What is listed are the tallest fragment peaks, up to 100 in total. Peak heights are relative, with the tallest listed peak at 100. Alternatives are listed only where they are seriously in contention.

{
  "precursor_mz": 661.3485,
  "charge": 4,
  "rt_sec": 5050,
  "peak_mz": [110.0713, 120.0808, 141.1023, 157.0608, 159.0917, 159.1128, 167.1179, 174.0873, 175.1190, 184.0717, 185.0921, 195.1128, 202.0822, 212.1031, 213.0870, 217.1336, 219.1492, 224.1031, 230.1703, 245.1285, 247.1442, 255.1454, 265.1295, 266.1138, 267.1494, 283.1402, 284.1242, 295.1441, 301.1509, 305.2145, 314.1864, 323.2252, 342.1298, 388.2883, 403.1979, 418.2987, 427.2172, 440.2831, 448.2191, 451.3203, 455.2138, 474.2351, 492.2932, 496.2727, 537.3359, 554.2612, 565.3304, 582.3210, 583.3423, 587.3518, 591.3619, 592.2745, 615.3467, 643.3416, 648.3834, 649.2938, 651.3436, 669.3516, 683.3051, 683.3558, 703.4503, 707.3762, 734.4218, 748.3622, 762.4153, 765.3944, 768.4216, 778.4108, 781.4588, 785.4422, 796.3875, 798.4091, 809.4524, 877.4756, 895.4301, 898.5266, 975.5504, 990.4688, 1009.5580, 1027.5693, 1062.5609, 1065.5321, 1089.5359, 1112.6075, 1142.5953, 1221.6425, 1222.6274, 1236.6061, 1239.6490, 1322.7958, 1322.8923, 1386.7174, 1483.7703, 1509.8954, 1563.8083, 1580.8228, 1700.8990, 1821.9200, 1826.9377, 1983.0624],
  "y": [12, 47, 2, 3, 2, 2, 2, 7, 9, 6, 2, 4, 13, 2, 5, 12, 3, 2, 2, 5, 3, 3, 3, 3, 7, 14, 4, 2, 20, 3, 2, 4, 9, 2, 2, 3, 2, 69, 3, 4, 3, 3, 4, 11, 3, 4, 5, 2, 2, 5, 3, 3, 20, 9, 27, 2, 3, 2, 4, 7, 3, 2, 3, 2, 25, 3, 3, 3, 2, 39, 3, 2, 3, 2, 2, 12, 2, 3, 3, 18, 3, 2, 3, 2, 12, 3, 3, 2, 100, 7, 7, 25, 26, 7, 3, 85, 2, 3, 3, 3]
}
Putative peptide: [TMTpro]-NSVFFYPPFPDEIHGVFAVR
Match probability: 0.99
Chemical formula: C122[13C]7H181N27[15N]2O31; Mass error: -0.2 ppm; Share of listed intensity explained: 60%; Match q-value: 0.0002; Order not fixed by the main ion series: N1-Y6, F17-V19
Identified fragments: immonium H 110.0713; immonium F 120.0808; internal PP-CO 167.1179; y1 175.1190; internal PD-CO 185.0921; internal PP 195.1128; internal PD 213.0870; internal PF-CO 217.1336; internal VF-CO 219.1492; internal PF 245.1285; internal VF 247.1442; internal FF-CO 267.1494; internal FF 295.1441; whole tag 305.2145; internal PDE 342.1298; internal PDEI 455.2138; y4 492.2932; internal PPFPD 554.2612; b3-H2O 587.3518; y5 591.3619; internal PDEIH 592.2745; y6 648.3834; internal PDEIHG 649.2938; internal PPFPDE 683.3051; b4-H2O 734.4218; y7-NH3 768.4216; y7 785.4422; y8 898.5266; y9-H2O 1009.5580; y9 1027.5693; b6 1062.5609; y10 1142.5953; y11-H2O 1221.6425; y11-NH3 1222.6274; y11 1239.6490; y12 1386.7174; y13 1483.7703; y14-NH3 1563.8083; y14 1580.8228

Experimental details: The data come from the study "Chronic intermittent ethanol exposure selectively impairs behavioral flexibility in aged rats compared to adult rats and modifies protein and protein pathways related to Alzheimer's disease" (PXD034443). Sample species: Rattus norvegicus. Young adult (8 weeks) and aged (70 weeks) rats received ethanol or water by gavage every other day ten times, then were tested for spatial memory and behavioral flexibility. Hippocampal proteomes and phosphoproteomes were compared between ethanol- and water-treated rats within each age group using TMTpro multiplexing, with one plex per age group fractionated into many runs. The sample: material: hippocampus; time: young adult (8 weeks old at start); tmt mix: ethanol gavage and water gavage rats; fraction: 14. The proteins had been digested by trypsin. Data were collected on Q Exactive HF.